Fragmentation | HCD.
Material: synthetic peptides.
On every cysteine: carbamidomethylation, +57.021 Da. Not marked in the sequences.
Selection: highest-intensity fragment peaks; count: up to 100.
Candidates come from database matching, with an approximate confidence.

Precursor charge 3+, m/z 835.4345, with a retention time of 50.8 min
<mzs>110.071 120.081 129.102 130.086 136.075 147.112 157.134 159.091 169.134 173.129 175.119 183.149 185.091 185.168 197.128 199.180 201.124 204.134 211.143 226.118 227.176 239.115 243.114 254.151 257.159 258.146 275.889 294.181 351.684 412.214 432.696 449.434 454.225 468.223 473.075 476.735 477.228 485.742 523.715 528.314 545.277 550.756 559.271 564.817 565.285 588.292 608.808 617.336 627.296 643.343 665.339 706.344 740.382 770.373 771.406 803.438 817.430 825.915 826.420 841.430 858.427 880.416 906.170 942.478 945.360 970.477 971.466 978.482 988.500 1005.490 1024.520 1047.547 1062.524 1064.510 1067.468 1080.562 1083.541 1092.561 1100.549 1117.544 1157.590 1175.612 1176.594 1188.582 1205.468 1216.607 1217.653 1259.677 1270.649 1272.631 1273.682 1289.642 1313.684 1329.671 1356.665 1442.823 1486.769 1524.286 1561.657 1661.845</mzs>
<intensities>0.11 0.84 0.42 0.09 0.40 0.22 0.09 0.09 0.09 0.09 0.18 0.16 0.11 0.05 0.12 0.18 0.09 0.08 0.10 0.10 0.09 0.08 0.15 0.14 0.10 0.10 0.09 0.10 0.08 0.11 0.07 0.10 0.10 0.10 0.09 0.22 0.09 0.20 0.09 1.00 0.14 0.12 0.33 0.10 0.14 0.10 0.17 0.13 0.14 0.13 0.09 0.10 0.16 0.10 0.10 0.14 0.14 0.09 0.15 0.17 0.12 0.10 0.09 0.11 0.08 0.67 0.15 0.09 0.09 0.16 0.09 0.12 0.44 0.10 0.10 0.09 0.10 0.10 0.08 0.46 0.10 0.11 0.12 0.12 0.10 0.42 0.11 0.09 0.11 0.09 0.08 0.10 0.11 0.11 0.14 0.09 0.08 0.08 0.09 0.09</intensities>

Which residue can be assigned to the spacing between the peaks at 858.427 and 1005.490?
A gap of 147.063 fits phenylalanine (F), residue mass 147.068.

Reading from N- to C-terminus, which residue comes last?
Lysine, i.e. K.

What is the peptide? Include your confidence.
RQNNNITEFVLLGFSQDPGVQK (very high, 99%)

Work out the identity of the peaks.
528.31: y5
120.08: imm. F
970.48: b8
1117.54: b9
1062.52: y10
129.10: y1-18
1216.61: b10
559.27: b9(2+)
147.11: y1
476.74: b8-18(2+)
485.74: b8(2+)
199.18: int(LL-28)
608.81: b10(2+)
841.43: b7
740.38: b6
1005.49: y9
627.30: b5
254.15: int(PGV)
643.34: y6
550.76: b9-17(2+)
858.43: y8
1329.67: b11
412.21: b7-18(2+)
942.48: a8
1175.61: y11
771.41: y7
258.15: y2-17
1157.59: y11-18
477.23: b8-17(2+)
227.18: int(LL)
130.09: y1-17
665.34: b11(2+)

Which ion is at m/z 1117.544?
That peak, m/z 1117.544, is b9: the first 9 residues (RQNNNITEF), charge 1+.